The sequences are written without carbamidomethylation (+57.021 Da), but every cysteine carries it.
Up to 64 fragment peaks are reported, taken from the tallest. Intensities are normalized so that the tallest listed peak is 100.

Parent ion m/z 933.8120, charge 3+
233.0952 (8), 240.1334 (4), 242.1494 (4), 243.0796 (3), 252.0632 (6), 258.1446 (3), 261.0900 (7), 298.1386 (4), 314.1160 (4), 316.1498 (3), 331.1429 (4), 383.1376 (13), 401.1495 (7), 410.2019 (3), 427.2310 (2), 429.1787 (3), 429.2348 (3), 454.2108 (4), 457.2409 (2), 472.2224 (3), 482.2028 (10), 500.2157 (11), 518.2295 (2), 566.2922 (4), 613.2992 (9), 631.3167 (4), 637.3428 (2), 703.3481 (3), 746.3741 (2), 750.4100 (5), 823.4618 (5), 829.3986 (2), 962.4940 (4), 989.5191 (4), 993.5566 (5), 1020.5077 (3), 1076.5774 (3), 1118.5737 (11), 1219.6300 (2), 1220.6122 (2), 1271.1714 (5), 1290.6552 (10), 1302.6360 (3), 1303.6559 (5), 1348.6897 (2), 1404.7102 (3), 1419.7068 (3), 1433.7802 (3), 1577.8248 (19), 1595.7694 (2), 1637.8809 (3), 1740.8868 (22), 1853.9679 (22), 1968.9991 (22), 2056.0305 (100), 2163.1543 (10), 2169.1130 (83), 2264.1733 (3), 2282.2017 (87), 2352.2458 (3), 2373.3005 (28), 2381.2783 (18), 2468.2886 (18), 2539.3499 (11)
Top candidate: EMASVLISDLYGSTLTRPDIASGFQK
Posterior probability: 99%
Elemental formula: C123H199N31O41S
Error: -0.7 ppm
Bond coverage: 16 of 25
Taxon: Nematostella vectensis
Neutral mass: 2798.414 Da
Order not fixed by the main ion series: E1-M2, G12-S13, T14-L15, T16-R17, P18-D19, I20-A21, G23-K26
Peaks accounted for:
a2+ 233.0952
y4++ 240.1334
b2-H2O+ 243.0796
y2-NH3+ 258.1446
b2+ 261.0900
internal ISD-H2O 298.1386
b3-H2O+ 314.1160
internal ISD 316.1498
b4-H2O+ 401.1495
internal LISD 429.2348
b5-H2O+ 500.2157
b5+ 518.2295
y5+ 566.2922
b6-H2O+ 613.2992
b6+ 631.3167
y7+ 750.4100
y9+ 962.4940
y11+ 1219.6300
y13+ 1433.7802
y15+ 1577.8248
y16+ 1740.8868
y17+ 1853.9679
y18+ 1968.9991
y19+ 2056.0305
y20+ 2169.1130
y21-H2O+ 2264.1733
y21+ 2282.2017
y22+ 2381.2783
y23+ 2468.2886
y24+ 2539.3499

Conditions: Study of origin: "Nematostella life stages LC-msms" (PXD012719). Sampled organism(s): Nematostella vectensis. The protease used was trypsin. For these measurements the instrument was Q Exactive. Fragment peaks have been charge-reduced to 1+ wherever their charge could be determined.